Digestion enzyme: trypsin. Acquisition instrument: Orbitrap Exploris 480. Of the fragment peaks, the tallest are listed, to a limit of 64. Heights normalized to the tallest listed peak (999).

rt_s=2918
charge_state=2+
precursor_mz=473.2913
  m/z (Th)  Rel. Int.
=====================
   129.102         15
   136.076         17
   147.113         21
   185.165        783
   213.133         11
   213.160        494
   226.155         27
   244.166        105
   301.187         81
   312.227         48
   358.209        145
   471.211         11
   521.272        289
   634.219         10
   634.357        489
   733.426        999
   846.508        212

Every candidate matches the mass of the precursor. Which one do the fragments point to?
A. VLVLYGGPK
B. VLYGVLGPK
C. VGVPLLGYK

Choice A (VLVLYGGPK). Looking at matched b and y ions, we get 10 for A, 6 for B and 2 for C.

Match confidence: 99%
What each peak is:
  129.102 y1-H2O
  136.076 imm. Y
  147.113 y1
  185.165 a2
  213.160 b2
  226.155 y2-H2O
  244.166 y2
  301.187 y3
  312.227 b3
  358.209 y4
  521.272 y5
  634.357 y6
  733.426 y7
  846.508 y8